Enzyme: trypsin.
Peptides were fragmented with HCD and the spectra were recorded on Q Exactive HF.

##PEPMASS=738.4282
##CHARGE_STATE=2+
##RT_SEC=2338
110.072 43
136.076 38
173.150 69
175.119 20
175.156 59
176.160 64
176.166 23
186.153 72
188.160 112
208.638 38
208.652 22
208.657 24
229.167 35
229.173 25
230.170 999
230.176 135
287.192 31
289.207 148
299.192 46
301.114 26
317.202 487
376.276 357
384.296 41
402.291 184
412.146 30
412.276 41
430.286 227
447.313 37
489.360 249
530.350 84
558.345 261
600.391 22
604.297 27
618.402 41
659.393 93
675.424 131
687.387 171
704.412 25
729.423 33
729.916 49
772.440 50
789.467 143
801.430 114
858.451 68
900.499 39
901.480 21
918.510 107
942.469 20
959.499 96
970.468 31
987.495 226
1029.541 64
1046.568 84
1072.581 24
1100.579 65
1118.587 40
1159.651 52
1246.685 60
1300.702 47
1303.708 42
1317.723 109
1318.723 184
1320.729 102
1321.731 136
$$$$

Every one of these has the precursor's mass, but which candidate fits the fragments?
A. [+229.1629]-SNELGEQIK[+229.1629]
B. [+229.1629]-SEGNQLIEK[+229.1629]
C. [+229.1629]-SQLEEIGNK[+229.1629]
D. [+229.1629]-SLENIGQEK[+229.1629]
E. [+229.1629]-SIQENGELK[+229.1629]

Answer E: [+229.1629]-SIQENGELK[+229.1629]. b and y ions matched: 6 for A, 6 for B, 8 for C, 6 for D and 16 for E.

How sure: 99%
Fragment matches: 230.170 (tag ion); 317.202 (b1); 376.276 (y1); 558.345 (b3); 489.360 (y2); 430.286 (b2); 987.495 (b7); 402.291 (a2); 687.387 (b4); 289.207 (a1); 789.467 (y5); 675.424 (y4); 801.430 (b5); 918.510 (y6); 959.499 (a7); 659.393 (a4); 1046.568 (y7); 530.350 (a3); 858.451 (b6); 1100.579 (b8); 1029.541 (y7-NH3); 1159.651 (y8); 772.440 (y5-NH3); 729.916 (parent-NH3 2+); 618.402 (y3); 412.276 (b2-H2O); 900.499 (y6-H2O); 729.423 (parent-H2O 2+); 970.468 (b7-NH3); 301.114 (int. ENG); 1072.581 (a8); 600.391 (y3-H2O); 901.480 (y6-NH3)